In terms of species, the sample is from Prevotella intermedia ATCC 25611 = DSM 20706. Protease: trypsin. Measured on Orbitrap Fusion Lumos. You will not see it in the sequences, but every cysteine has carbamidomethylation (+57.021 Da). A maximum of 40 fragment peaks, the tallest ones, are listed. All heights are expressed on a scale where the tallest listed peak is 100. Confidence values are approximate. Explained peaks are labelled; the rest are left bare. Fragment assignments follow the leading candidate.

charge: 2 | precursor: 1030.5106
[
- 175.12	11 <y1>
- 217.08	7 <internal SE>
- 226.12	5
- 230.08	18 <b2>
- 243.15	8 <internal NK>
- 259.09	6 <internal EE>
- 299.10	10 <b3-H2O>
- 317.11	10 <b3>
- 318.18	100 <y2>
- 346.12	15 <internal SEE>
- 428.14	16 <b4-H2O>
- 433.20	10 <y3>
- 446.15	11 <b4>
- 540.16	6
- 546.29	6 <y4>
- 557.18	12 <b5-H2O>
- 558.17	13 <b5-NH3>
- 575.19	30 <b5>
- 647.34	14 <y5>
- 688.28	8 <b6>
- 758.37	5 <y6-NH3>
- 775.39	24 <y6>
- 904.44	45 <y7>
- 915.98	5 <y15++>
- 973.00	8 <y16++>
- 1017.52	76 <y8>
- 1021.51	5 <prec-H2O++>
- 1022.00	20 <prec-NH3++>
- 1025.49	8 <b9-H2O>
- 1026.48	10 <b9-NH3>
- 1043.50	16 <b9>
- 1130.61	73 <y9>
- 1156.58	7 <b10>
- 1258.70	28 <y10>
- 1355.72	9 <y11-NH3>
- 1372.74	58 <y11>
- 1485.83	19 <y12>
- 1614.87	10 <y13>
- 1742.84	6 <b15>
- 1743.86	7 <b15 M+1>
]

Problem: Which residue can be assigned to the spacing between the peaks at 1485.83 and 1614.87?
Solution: Subtraction gives 129.04, which matches the residue mass of glutamate (E) (129.04).

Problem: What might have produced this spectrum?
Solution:
1. DNSEEINKLLEQTLDE[Methyl]R - 0.90

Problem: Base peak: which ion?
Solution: The signal at m/z 318.18 corresponds to y2, namely the last 2 residues (ER), charge 1+.

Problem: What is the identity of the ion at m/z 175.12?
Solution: What appears at m/z 175.12 is y1, namely the last residue (R), charge 1+.

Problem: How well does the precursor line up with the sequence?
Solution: Calculated m/z 1030.5107 implies an error of -0.1 ppm.